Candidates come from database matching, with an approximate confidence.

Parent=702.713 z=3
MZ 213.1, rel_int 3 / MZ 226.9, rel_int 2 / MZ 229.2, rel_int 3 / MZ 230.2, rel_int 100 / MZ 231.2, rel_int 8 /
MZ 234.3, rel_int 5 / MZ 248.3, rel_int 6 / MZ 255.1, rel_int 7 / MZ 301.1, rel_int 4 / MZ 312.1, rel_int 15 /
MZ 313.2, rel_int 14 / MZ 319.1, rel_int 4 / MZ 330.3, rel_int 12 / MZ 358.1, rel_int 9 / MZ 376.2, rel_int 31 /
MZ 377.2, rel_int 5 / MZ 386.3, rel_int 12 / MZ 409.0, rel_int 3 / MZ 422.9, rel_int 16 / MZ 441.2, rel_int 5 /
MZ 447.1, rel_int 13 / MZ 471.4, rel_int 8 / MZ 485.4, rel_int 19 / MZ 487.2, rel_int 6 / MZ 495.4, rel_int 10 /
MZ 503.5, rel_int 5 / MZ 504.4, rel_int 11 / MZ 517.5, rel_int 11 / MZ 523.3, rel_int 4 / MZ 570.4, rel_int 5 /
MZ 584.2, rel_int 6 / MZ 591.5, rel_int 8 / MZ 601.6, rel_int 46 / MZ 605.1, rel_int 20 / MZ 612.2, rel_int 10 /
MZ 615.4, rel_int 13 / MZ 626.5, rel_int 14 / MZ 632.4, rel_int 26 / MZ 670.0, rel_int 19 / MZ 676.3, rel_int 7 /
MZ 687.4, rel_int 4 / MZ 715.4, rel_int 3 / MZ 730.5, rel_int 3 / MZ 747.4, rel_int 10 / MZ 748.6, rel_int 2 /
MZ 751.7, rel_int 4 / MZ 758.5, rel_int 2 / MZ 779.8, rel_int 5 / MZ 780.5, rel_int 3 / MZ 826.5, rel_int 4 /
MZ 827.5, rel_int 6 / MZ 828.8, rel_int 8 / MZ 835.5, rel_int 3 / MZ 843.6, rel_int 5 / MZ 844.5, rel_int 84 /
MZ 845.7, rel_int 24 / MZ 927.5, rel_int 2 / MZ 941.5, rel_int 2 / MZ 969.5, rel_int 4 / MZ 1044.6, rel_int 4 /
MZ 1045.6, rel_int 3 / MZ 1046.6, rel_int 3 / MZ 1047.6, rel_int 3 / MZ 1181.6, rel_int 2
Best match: [TMT6plex]-M[Oxidation]AEGLPQQTLLGQRYR
Probability: 40%
Assignments:
- 312.1: y4^2+
- 422.9: b6^2+
- 601.6: b9^2+
- 747.4: b5
- 748.6: b5 13C
- 826.5: b6-H2O
- 844.5: b6

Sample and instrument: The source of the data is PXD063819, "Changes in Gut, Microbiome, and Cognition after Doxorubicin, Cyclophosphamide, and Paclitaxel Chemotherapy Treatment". Organism(s): Mus musculus. For digestion, trypsin was used. Measured on Orbitrap Eclipse. Low-resolution MS/MS; allow 0.5 m/z on fragment masses.